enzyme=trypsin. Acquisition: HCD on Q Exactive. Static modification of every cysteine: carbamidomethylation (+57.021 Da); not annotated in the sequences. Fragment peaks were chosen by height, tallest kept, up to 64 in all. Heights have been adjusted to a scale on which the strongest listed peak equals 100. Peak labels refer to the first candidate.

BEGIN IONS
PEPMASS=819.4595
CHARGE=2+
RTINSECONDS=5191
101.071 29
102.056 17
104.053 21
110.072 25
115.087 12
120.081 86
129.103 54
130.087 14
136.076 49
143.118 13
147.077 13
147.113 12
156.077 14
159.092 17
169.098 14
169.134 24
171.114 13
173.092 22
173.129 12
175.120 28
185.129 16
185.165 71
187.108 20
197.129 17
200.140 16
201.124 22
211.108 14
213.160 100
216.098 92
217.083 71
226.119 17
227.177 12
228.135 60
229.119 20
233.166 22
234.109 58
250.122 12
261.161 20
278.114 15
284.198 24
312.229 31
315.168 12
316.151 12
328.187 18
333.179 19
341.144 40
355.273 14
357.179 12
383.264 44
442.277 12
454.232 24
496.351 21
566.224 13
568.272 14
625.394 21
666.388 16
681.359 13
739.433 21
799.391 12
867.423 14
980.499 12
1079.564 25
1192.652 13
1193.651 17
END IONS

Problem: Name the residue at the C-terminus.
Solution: Serine [S].

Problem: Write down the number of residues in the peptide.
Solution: Length: 15 residues.

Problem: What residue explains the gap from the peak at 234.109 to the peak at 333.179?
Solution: Gap of 99.070 observed, consistent with residue mass 99.068 for valine (V).

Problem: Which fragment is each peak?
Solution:
b(2) 213.160
y(2)-H2O 216.098
a(2) 185.165
y(2)-NH3 217.083
y(2) 234.109
b(4) 383.264
internal ENP 341.144
b(3) 312.229
imm(Q) 101.071
b(10) 1079.564
internal IVA 284.198
internal IENP 454.232
b(7) 739.433
b(5) 496.351
b(6) 625.394
y(3) 333.179
imm(E) 102.056
b(11) M+1 1193.651
internal PQDIIV 666.388
a(4) 355.273
b(11) 1192.652
internal IEN 357.179
y(3)-H2O 315.168
y(3)-NH3 316.151

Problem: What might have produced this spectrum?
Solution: VIVAIENPQDIIVQS - 99%

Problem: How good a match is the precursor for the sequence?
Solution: The error is +0.5 ppm, given a calculated m/z of 819.4591.